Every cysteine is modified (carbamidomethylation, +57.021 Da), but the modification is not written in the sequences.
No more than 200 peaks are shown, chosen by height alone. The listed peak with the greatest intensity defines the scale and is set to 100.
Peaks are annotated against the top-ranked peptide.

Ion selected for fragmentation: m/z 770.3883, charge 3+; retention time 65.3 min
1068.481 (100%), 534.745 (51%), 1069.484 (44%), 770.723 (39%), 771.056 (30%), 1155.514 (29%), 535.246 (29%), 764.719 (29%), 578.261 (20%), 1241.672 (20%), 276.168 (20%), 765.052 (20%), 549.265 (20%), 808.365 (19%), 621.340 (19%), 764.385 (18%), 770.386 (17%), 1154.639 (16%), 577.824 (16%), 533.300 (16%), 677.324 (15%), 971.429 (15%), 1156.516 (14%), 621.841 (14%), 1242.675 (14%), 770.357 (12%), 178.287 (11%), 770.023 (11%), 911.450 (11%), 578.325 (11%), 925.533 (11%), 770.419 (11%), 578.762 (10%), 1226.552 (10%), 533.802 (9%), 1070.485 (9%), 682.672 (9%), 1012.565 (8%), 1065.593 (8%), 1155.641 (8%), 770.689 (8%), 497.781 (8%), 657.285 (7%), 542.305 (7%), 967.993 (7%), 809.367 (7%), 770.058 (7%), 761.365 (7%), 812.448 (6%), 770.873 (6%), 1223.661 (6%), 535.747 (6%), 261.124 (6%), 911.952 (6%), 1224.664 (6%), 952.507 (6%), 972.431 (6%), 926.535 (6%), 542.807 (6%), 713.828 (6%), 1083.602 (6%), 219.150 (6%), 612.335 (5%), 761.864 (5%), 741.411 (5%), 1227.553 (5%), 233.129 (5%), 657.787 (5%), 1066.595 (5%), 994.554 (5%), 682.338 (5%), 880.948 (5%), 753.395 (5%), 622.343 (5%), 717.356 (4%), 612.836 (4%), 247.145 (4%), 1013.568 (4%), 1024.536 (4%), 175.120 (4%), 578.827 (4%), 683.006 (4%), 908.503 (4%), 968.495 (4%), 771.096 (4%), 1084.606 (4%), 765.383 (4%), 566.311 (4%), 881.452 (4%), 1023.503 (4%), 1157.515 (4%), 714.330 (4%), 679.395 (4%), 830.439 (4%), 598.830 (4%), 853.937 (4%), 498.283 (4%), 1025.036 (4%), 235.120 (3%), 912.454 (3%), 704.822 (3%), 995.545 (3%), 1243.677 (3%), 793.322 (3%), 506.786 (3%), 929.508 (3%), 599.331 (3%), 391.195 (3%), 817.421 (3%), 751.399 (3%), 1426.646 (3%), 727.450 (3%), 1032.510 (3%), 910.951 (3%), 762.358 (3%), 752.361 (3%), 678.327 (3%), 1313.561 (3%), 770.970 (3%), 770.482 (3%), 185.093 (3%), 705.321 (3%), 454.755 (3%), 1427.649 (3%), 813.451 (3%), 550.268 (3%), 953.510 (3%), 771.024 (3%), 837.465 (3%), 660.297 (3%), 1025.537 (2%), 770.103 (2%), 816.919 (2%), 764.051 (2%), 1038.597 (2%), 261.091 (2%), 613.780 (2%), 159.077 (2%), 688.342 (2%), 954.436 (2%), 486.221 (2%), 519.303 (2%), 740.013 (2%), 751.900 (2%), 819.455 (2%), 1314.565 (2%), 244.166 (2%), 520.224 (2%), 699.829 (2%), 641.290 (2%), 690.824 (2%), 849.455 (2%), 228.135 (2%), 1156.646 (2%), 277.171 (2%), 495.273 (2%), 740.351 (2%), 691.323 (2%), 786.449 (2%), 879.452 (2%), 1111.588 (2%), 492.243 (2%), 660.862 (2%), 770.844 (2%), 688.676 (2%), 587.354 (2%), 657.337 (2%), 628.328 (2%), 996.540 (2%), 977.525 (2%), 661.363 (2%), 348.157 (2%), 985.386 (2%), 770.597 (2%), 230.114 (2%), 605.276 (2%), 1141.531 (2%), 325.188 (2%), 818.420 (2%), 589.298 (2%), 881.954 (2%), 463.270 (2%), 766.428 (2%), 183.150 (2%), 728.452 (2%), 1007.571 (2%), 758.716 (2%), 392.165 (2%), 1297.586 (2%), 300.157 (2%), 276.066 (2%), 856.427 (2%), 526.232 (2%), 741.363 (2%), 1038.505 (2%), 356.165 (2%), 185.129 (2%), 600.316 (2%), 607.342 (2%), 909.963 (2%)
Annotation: 159.077 int(SA); 175.120 y1; 185.093 int(SP); 185.129 int(IA); 219.150 a2; 230.114 int(SAA); 233.129 int(PY-CO); 235.120 int(PH); 247.145 b2; 261.124 int(PY); 276.168 y2; 277.171 y2 iso1; 348.157 int(SPY); 391.195 y3; 392.165 int(PYM); 463.270 b8++; 486.221 y8++; 492.243 y4; 495.273 int(PHFI); 497.781 b9-H2O++; 498.283 b9-H2O++ iso1; 506.786 b9++; 520.224 int(PYMQ); 526.232 y9-NH3++; 533.300 b10-H2O++; 533.802 b10-H2O++ iso1; 534.745 y9++; 535.246 y9++ iso1; 535.747 y9++ iso2; 542.305 b10++; 542.807 b10++ iso1; 549.265 y5; 550.268 y5 iso1; 566.311 int(PHFIA); 577.824 b11++; 578.261 y10++; 578.325 b11++ iso1; 578.762 y10++ iso1; 578.827 b11++ iso2; 612.335 b12-H2O++; 612.836 b12-H2O++ iso1; 613.780 y11++; 621.340 b12++; 621.841 b12++ iso1; 622.343 b12++ iso2; 628.328 b5; 660.297 y6-NH3; 660.862 b13-H2O++; 661.363 b13-H2O++ iso1; 677.324 y6; 678.327 y6 iso1; 679.395 int(PHFIAL); 688.342 y19+++; 688.676 y19+++ iso1; 741.411 b6; 751.399 b14++; 751.900 b14++ iso1; 764.385 precursor-H2O+++; 764.719 precursor-NH3+++; 765.052 precursor-NH3+++ iso1; 765.383 precursor-NH3+++ iso2; 770.386 precursor+++; 808.365 y7; 809.367 y7 iso1; 812.448 b7; 813.451 b7 iso1; 816.919 b15++; 817.421 b15++ iso1; 880.948 b16++; 881.452 b16++ iso1; 881.954 b16++ iso2; 925.533 b8; 926.535 b8 iso1; 971.429 y8; 972.431 y8 iso1; 994.554 b9-H2O; 1012.565 b9; 1013.568 b9 iso1; 1023.503 y19-NH3++; 1065.593 b10-H2O; 1066.595 b10-H2O iso1; 1068.481 y9; 1069.484 y9 iso1; 1070.485 y9 iso2; 1083.602 b10; 1084.606 b10 iso1; 1154.639 b11; 1155.514 y10; 1155.641 b11 iso1; 1156.516 y10 iso1; 1156.646 b11 iso2; 1157.515 y10 iso2; 1223.661 b12-H2O; 1224.664 b12-H2O iso1; 1226.552 y11; 1227.553 y11 iso1; 1241.672 b12; 1242.675 b12 iso1; 1243.677 b12 iso2; 1297.586 y12
Match: FVPHFIALSAASPYMQGTDTR (confidence 99%)
PTMs: none
Chemical formula: C105H157N27O30S
Calculated monoisotopic mass: 2308.1310 Da
Bonds covered: 17 of 20
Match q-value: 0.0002
Protein match: Putative glutamate--cysteine ligase 2 (ybdK, Q8XBX1)
Position in protein: 157-177
Species: Escherichia coli
Observed mass: 2308.143 Da

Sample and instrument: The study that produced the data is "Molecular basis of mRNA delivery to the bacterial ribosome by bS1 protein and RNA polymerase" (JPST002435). Origin (species): Escherichia coli. Experimental condition: fraction: peptide SEC fraction 8. Proteolysis was carried out with trypsin. Mass spectrometer Orbitrap Fusion Lumos, fragmentation HCD.